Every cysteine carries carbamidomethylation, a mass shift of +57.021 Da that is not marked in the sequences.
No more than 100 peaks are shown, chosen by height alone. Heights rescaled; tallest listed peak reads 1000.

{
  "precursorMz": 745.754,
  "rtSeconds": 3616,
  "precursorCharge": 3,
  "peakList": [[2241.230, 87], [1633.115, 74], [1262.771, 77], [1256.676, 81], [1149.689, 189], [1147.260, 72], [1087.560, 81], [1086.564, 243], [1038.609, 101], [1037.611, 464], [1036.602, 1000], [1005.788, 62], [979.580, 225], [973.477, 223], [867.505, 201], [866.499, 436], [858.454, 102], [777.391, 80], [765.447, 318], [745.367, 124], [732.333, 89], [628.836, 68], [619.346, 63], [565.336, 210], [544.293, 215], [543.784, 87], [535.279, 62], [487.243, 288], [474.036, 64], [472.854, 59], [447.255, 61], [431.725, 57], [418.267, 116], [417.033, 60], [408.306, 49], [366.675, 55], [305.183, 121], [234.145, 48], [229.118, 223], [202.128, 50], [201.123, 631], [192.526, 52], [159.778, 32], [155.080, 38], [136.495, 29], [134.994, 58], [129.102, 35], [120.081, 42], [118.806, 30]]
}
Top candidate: DINKNM[+15.9949]LQLIGITSLFIASK (confidence 99%)
Modified residues: oxidation on M6
Theoretical neutral mass: 2234.2344 Da
Intensity explained: 79%
From protein: G1/S-specific cyclin-E2 (CCNE2, O96020)
Ions assigned:
ion	m/z
imm(F)	120.081
y_1-H2O	129.102
a_2	201.123
a_2 13C	202.128
b_2	229.118
y_2	234.145
y_3	305.183
b_6²⁺	366.675
y_4	418.267
b_8²⁺	487.243
b_9²⁺	543.784
y_5	565.336
b_11²⁺	628.836
b_6	732.333
y_7	765.447
y_8	866.499
y_8 13C	867.505
b_8	973.477
y_9	979.580
y_10	1036.602
y_10 13C	1037.611
y_10 13C2	1038.609
b_9	1086.564
b_9 13C	1087.560
y_11	1149.689
b_11	1256.676
y_12	1262.771

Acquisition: Taxonomy: Homo sapiens. Protein digestion was performed with trypsin. Fragmentation used: HCD.